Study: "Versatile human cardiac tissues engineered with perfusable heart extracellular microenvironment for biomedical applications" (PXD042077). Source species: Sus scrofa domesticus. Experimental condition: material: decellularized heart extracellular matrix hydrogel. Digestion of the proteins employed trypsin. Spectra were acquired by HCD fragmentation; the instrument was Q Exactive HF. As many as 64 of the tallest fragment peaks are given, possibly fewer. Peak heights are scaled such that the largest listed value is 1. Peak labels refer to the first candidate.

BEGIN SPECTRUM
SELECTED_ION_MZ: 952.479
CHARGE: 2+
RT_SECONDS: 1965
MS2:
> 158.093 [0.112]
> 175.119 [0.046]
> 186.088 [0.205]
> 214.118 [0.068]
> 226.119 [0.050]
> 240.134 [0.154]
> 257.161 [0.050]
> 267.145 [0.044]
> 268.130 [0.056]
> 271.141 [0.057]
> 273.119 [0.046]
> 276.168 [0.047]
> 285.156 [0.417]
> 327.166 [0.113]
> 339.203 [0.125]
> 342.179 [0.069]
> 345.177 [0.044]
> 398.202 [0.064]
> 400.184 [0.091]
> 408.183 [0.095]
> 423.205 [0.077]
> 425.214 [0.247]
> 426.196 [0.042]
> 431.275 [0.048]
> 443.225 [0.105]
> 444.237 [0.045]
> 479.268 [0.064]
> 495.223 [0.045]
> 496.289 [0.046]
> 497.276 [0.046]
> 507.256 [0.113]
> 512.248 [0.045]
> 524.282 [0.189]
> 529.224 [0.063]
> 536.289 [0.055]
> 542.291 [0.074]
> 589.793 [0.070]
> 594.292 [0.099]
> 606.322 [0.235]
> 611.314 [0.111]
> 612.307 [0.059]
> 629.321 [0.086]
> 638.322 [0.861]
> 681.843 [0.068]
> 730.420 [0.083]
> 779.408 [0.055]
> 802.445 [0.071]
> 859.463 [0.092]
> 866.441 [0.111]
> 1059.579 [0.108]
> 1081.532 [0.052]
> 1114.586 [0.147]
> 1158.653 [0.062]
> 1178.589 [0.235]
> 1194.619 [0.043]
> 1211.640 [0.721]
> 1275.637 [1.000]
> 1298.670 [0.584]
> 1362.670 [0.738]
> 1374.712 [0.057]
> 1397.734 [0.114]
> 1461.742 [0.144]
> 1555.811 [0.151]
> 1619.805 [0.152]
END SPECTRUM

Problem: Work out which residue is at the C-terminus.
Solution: Arginine, i.e. R.

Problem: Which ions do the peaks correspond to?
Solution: 158.093 (a(2)), 175.119 (y(1)), 186.088 (b(2)), 257.161 (a(3)), 267.145 (b(3)-H2O), 268.130 (b(3)-NH3), 276.168 (y(2)), 285.156 (b(3)), 342.179 (b(4)), 345.177 (internal-GTVS), 400.184 (internal-PSQS), 423.205 (y(3)), 425.214 (b(5)-H2O), 426.196 (b(5)-NH3), 443.225 (b(5)), 524.282 (b(6)-H2O), 536.289 (y(4)), 542.291 (b(6)), 589.793 (y(11)++), 606.322 (y(12)-CH4SO++), 611.314 (b(7)-H2O), 612.307 (b(7)-NH3), 629.321 (b(7)), 638.322 (y(12)++), 681.843 (y(13)++), 779.408 (y(7)), 802.445 (y(8)-CH4SO), 866.441 (y(8)), 1081.532 (y(10)), 1114.586 (y(11)-CH4SO), 1178.589 (y(11)), 1211.640 (y(12)-CH4SO), 1275.637 (y(12)), 1298.670 (y(13)-CH4SO), 1362.670 (y(13)), 1397.734 (y(14)-CH4SO), 1461.742 (y(14)), 1555.811 (y(16)-CH4SO), 1619.805 (y(16))

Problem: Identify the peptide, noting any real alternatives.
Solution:
1) NAVGTVSPPSQSSGVIM[Oxidation]TR, probability 99%